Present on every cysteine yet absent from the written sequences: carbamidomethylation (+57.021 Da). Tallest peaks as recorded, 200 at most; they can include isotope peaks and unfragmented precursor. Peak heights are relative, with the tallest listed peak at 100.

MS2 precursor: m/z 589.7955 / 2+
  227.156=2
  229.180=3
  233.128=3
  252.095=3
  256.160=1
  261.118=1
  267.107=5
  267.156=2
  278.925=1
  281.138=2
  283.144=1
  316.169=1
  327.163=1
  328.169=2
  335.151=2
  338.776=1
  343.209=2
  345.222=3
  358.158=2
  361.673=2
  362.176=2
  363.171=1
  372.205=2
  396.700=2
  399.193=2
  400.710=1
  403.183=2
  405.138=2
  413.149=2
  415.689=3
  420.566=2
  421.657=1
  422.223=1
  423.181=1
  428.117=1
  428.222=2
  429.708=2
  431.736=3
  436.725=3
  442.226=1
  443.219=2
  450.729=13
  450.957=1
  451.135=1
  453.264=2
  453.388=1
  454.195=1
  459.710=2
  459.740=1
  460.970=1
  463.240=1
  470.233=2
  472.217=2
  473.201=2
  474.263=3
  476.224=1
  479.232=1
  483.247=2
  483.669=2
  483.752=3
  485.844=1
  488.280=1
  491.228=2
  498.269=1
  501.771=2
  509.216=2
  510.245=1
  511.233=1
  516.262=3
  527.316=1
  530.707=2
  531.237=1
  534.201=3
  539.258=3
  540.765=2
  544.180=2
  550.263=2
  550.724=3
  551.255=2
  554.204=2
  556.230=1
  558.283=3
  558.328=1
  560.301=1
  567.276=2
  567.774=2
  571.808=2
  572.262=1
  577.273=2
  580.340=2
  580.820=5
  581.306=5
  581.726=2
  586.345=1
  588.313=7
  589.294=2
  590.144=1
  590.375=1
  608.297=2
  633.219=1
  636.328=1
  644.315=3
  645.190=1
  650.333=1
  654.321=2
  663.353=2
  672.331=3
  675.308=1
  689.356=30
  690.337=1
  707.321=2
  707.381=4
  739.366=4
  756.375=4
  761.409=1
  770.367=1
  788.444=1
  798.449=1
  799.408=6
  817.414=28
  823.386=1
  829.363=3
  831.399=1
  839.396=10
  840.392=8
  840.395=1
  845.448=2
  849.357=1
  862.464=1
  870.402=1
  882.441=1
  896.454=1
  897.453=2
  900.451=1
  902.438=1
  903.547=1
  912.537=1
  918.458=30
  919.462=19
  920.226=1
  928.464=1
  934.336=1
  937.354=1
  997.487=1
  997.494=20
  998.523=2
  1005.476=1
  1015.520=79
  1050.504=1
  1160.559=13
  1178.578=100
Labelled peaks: 1178.578 -> prec, 1015.520 -> y_9, 689.356 -> y_6, 918.458 -> y_8, 817.414 -> y_7, 997.494 -> y_9-H2O, 919.462 -> y_8 isotope, 450.729 -> y_8-H2O 2+, 799.408 -> y_7-H2O, 233.128 -> a_2, 474.263 -> y_4, 672.331 -> y_6-NH3, 345.222 -> y_3, 473.201 -> b_4-NH3, 472.217 -> b_4-H2O, 459.740 -> y_8 2+, 327.163 -> PTQ internal, 261.118 -> b_2, 900.451 -> y_8-H2O
Putative peptide: YPTQTNEVAR
Certainty: high
Competing matches: none found
Modifications: none; Elemental formula: C50H79N15O18; Intensity explained: 57%; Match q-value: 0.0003; Protein: DUF2332 domain-containing protein (CCNA_03246, A0A0H3CCU0); Location: 115-124; Measured neutral mass: 1177.576 Da; Order not shown by the fragments: T5-N6, V8-R10

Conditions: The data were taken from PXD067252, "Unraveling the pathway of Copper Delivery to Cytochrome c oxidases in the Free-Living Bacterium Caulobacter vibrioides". Species of origin: Caulobacter vibrioides NA1000. Digestion: trypsin. Instrument used: timsTOF Pro.